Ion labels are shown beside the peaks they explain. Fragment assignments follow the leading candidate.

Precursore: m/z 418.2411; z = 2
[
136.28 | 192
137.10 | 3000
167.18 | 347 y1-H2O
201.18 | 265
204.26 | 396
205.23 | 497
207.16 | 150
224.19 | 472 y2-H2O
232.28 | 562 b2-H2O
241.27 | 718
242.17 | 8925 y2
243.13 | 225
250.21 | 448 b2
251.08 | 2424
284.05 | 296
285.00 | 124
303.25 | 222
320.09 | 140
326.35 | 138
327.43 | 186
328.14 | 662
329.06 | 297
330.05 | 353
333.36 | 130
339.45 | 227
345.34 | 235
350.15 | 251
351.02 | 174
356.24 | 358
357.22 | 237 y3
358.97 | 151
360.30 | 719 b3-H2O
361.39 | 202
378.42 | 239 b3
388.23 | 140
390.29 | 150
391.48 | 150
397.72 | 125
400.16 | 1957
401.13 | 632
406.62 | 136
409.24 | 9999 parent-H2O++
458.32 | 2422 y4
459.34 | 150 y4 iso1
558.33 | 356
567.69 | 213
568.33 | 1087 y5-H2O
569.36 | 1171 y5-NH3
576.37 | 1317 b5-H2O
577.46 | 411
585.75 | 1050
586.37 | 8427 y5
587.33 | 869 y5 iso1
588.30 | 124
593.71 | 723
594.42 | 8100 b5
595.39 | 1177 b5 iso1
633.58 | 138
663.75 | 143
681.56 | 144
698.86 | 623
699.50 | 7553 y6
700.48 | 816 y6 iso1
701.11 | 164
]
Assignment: K(+8)IQTDGR(+10)
Probability: 0.99
Mods: a heavy SILAC label on K1 and a heavy SILAC label on R7; Monoisotopic mass: 834.4678 Da; Precursor error: -0.2 ppm; Matched intensity: 74%; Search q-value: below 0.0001; Protein: Putative septation protein SpoVG (spoVG, A6QEF1); Location: 10-16; Species: Staphylococcus aureus

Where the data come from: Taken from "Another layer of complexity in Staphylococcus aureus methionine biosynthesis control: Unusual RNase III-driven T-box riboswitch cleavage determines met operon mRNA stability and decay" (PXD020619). The sample under study is from Staphylococcus aureus subsp. aureus str. Newman. The peptides come from proteins digested with trypsin. The fragments were produced by CID. Fragment masses are of low resolution, good to about 0.5 m/z.